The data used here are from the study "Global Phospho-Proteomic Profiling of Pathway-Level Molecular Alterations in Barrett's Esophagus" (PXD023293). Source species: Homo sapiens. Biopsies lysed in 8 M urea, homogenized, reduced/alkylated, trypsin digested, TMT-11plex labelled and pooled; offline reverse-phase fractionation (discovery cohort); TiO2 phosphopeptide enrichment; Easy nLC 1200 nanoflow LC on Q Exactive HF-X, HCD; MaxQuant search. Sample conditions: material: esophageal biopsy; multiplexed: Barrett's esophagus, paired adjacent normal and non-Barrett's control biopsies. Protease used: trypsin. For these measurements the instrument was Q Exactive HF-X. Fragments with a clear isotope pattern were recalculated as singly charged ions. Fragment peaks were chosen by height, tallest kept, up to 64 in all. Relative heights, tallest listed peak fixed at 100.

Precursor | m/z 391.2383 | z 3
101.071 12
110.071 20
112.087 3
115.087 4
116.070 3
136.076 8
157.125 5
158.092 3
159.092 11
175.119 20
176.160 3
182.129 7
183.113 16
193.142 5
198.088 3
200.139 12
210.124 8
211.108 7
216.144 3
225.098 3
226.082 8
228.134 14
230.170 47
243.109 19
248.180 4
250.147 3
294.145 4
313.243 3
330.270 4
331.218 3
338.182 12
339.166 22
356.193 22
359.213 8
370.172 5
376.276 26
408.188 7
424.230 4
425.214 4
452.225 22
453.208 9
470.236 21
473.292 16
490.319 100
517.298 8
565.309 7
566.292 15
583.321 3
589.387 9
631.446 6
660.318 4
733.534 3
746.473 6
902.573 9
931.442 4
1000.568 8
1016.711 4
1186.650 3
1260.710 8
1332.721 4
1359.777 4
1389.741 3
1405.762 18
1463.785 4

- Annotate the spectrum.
  376.276 y1 +K[TMT6plex]; 490.319 y2 +N; 589.387 y3 +V; 228.134 b2 +QV; 356.193 b3 +Q; 470.236 b4 +N; 583.321 b5 +L; 473.292 y2-NH3; 210.124 b2-H2O; 211.108 b2-NH3; 338.182 b3-H2O; 339.166 b3-NH3; 452.225 b4-H2O; 453.208 b4-NH3; 565.309 b5-H2O; 566.292 b5-NH3; 101.071 a1; 200.139 a2; 243.109 int. QN; 230.170 intact tag

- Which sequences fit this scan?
  QVQNLVNK[TMT6plex]
Conf.: very strong, 99%
Could also be: nothing close

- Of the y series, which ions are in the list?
  y1, y2 and y3.